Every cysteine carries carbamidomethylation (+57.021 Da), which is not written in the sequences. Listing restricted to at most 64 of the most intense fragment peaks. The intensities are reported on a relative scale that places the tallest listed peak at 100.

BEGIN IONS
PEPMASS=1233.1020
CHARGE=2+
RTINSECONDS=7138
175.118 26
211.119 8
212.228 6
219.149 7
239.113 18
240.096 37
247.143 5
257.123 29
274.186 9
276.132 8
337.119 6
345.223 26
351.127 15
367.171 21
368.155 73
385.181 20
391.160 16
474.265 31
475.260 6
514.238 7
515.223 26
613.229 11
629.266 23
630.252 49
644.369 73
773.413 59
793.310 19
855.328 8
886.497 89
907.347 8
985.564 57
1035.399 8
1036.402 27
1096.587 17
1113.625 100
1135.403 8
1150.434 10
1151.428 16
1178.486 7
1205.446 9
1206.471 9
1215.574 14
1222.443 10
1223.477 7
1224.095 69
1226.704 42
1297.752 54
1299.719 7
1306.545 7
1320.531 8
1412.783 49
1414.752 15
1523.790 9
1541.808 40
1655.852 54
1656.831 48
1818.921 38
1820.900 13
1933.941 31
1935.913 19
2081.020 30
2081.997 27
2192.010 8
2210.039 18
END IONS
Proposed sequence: QQQFDYNEDAIQVLEGLEAVR (confident, 99%)
Modified residues: none; Precursor error: +1.0 ppm; Explained intensity: 78%; Bond coverage: 17 of 20; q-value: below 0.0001; Organism: Bacillus atrophaeus; Precursor neutral mass: 2464.189 Da
Marked peaks: 175.118 y1; 239.113 b2-H2O; 240.096 b2-NH3; 257.123 b2; 274.186 y2; 276.132 internal QF; 345.223 y3; 367.171 b3-H2O; 368.155 b3-NH3; 385.181 b3; 391.160 internal QFD; 474.265 y4; 514.238 b4-H2O; 515.223 b4-NH3; 629.266 b5-H2O; 630.252 b5-NH3; 644.369 y6; 773.413 y7; 793.310 b6-NH3; 886.497 y8; 907.347 b7-NH3; 985.564 y9; 1036.402 b8-NH3; 1096.587 y10-NH3; 1113.625 y10; 1150.434 b9-H2O; 1151.428 b9-NH3; 1224.095 precursor-H2O(2+); 1226.704 y11; 1297.752 y12; 1523.790 y14-H2O; 1541.808 y14; 1655.852 y15; 1818.921 y16; 1933.941 y17; 2081.020 y18; 2192.010 b19

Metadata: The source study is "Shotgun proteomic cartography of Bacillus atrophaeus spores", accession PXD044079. Species of origin: Bacillus atrophaeus ATCC 9372. Sample conditions: strain: ATCC 9372; material: spores; extract: SDS-PAGE single band, trypsin digest. Cleaved with trypsin. Mass spectrometer: Q Exactive HF.